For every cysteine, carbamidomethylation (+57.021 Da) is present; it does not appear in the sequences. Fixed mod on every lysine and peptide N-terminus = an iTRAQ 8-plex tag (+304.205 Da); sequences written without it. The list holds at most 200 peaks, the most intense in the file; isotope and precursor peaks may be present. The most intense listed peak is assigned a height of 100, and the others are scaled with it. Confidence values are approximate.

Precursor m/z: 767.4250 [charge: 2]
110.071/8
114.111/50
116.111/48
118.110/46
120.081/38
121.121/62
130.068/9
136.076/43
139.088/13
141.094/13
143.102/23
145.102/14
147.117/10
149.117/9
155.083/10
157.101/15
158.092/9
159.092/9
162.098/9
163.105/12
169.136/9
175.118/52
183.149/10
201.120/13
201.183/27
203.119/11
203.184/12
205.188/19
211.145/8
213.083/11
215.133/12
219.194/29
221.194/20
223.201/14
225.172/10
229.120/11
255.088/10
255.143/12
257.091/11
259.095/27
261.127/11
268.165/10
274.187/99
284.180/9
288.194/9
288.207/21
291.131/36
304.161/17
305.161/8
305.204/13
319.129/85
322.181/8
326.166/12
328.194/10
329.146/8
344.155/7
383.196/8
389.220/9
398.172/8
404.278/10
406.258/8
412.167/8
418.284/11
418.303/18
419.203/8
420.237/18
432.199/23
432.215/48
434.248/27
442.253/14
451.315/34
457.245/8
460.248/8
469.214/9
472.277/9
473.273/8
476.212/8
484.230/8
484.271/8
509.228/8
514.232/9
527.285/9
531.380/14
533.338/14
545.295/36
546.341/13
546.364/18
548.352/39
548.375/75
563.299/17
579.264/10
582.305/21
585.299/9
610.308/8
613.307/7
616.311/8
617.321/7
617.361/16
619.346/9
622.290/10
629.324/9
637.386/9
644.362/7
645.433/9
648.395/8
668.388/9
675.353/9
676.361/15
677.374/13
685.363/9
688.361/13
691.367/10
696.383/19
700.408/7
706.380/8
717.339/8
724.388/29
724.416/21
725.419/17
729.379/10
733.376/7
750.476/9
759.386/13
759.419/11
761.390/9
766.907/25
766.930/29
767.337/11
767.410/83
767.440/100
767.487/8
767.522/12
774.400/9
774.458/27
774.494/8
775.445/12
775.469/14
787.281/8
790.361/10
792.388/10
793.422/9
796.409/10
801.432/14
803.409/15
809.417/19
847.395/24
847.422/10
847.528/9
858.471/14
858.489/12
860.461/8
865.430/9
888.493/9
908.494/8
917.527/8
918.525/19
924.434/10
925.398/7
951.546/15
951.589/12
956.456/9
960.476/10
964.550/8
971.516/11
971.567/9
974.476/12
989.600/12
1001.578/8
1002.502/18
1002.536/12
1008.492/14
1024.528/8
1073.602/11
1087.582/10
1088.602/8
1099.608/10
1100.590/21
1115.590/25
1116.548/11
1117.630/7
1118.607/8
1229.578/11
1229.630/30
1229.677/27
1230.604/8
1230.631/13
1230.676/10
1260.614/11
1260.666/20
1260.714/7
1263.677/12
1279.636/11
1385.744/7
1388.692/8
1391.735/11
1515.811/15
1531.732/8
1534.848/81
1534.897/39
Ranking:
- EELVAAVEDVR [almost certain, 99%]
Mods: only the fixed ones
Formula: C59[13C]7H112N17[15N]O23
Monoisotopic mass: 1532.8353 Da
Precursor error: +0.1 ppm
Matched intensity: 18%
Neutral mass: 1532.835 Da
Ions assigned:
  175.118 y1
  274.187 y2
  389.220 y3
  688.361 y6
  759.386 y7
  858.471 y8
  971.567 y9
  1100.590 y10
  434.248 b1
  563.299 b2
  775.445 b4
  917.527 b6
  1260.666 b9
  158.092 y1-NH3
  545.295 b2-H2O
  406.258 a1
  648.395 a3
  114.111 reporter
  116.111 reporter
  118.110 reporter
  121.121 reporter

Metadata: The biological source of the sample is Felis catus. The sample: time: 7 days post-infection. Enzyme used for proteolysis: trypsin. MS instrument: TripleTOF 5600.